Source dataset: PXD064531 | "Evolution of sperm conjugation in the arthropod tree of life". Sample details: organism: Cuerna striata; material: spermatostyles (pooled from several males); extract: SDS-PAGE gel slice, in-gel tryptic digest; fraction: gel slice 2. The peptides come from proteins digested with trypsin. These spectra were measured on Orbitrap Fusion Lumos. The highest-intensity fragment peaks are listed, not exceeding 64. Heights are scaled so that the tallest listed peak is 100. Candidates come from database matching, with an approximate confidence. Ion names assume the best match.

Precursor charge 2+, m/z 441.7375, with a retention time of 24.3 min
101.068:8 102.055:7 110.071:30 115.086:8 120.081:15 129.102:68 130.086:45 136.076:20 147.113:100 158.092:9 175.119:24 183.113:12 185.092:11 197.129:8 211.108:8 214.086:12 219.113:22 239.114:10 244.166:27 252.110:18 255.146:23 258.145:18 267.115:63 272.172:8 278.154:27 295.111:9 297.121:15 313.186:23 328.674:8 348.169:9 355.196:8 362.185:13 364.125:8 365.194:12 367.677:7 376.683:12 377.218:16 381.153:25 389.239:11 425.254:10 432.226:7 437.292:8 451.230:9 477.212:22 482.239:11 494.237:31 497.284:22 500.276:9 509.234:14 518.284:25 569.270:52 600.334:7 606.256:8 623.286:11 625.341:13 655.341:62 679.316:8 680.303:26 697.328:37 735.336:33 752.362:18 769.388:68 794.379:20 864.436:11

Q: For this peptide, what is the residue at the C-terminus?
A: That is lysine (K).

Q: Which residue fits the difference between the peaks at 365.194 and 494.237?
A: A residue mass of 129.043, that of glutamate (E), matches the observed gap of 129.043.

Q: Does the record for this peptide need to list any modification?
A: No reportable modification.

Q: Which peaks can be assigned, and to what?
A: 102.055 is immonium E, 110.071 is immonium H, 129.102 is y1-H2O, 130.086 is y1-NH3, 147.113 is y1, 211.108 is b2-NH3, 258.145 is y2-H2O, 348.169 is b3-NH3, 365.194 is b3, 376.683 is y6-NH3(2+), 381.153 is internal-NHE, 389.239 is y3, 477.212 is b4-NH3, 494.237 is b4, 500.276 is y4-H2O, 509.234 is internal-HELE, 518.284 is y4, 655.341 is y5, 752.362 is y6-NH3, 769.388 is y6

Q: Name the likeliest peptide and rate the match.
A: INHELEK, probability 0.95

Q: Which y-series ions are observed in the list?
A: y1, y3, y4, y5 and y6.

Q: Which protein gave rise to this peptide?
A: Myosin tail domain-containing protein (g.30977, A0A1B6EN39, Cuerna arida), residues 142 to 148; number of other genes with the same peptide: 1.